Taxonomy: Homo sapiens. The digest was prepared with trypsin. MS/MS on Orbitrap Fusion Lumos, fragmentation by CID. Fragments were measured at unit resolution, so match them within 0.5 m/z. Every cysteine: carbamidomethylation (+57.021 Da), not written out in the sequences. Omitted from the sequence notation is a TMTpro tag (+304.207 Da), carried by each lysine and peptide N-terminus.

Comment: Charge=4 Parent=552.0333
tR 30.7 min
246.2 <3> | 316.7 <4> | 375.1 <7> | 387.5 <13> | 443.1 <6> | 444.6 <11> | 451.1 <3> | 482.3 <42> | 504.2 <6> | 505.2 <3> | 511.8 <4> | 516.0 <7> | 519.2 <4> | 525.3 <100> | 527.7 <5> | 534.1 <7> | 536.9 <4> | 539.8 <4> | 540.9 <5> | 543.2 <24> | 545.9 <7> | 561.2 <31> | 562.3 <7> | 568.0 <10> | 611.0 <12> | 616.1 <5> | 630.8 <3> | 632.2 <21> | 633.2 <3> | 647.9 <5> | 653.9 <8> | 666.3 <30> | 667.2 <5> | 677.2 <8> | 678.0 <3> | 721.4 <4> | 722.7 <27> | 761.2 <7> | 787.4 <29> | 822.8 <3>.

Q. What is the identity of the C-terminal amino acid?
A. Arginine, R.

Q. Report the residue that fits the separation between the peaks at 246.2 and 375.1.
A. The gap amounts to 128.9; the matching residue is glutamate (E) at residue mass 129.0.

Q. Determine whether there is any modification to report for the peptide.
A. No, none to report.

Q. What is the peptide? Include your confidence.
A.
1. RRQEEEAGALEAGEEAR, probability 0.99

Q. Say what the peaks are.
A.
  246.2 y2
  375.1 y3
  504.2 y4
  561.2 y5
  632.2 y6
  630.8 b8++
  444.6 b9+++
  722.7 b10++
  482.3 b10+++
  787.4 b11++
  525.3 b11+++
  568.0 b13+++
  611.0 b14+++
  543.2 y5-H2O
  666.3 y13++ or b9++
  562.3 y5 13C
  633.2 y6 13C

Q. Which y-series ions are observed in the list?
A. y2, y3, y4, y5 and y6.

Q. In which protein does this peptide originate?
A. Myosin-14 (MYH14, Q7Z406), residues 1395 to 1411.